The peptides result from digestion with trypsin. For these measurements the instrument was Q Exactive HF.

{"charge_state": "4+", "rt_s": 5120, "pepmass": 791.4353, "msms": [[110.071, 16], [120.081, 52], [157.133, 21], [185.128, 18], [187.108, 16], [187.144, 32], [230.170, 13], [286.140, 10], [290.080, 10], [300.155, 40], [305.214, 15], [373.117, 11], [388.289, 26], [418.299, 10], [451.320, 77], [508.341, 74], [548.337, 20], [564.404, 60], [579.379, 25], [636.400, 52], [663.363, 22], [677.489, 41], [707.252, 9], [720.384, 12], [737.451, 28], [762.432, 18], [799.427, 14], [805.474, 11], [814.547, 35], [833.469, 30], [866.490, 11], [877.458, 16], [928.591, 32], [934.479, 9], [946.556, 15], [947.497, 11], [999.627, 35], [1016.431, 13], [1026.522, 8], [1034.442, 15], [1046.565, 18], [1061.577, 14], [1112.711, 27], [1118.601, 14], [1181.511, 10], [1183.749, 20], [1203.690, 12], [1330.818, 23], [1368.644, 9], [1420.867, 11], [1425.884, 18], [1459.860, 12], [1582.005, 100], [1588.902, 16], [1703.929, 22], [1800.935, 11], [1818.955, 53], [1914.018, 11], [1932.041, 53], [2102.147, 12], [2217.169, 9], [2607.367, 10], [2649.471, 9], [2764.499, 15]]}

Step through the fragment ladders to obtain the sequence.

Precursor neutral mass is 3161.712 Da (m/z 791.4353, charge state 4+).

y ions, from the C-terminus, starting at water plus a proton (19.018):
y1 451.320: +432.302 = K(+304.21)
y2 564.404: +113.084 = L/I
y3 677.489: +113.085 = L/I
y4 814.547: +137.058 = H
y5 928.591: +114.044 = N
y6 999.627: +71.036 = A
y7 1112.711: +113.084 = L/I
y8 1183.749: +71.038 = A
y9 1330.818: +147.069 = F
y10 1459.860: +129.042 = E
y11 1588.902: +129.042 = E
y12 1703.929: +115.027 = D
y13 1818.955: +115.026 = D
y14 1932.041: +113.086 = L/I
y16 2102.147: +170.106 = possibly A + V, or G + L/I
y17 2217.169: +115.022 = D
y18 2649.471: +432.302 = K(+304.21)
y19 2764.499: +115.028 = D
From the end of the y ladder to the whole peptide (MH+): 398.22 = a gap (residues unknown)

b series, N-terminal residue first, counted from a proton (1.007):
b2 185.128: +184.121 = possibly A + L/I
b3 300.155: +115.027 = D
b ion 946.556: +646.401 = a gap (residues unknown)
b ion 1061.577: +115.021 = D
b ion 1118.601: +57.024 = G

b 300.155 plus y 2764.499 differs from the neutral mass plus two protons by 99.07 = V
b 1118.601 plus y 1932.041 differs from the neutral mass plus two protons by 113.08 = L/I

Sequence with mass gaps: <184.121>DVDK(+304.21)DGLLDDEEFALANHLLK(+304.21). Each L may be isoleucine.

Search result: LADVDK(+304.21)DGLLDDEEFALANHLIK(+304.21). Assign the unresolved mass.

LA accounts for the 184.121 gap (calc. 184.121).
The whole peptide comes to 3161.711 Da, against 3161.712 measured.

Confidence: firm
Ions assigned:
110.071,imm(H)
120.081,imm(F)
157.133,a2
185.128,b2
286.140,internal-ADV
300.155,b3
305.214,intact tag
451.320,y1
548.337,internal-DK(+304.21)
564.404,y2
663.363,internal-DK(+304.21)D
677.489,y3
720.384,internal-DK(+304.21)DG
762.432,internal-DVDK(+304.21)
814.547,y4
928.591,y5
946.556,b6
999.627,y6
1061.577,b7
1112.711,y7
1118.601,b8
1183.749,y8
1330.818,y9
1459.860,y10
1588.902,y11
1703.929,y12
1800.935,y13-H2O
1818.955,y13
1914.018,y14-H2O
1932.041,y14
2102.147,y16
2217.169,y17
2649.471,y18
2764.499,y19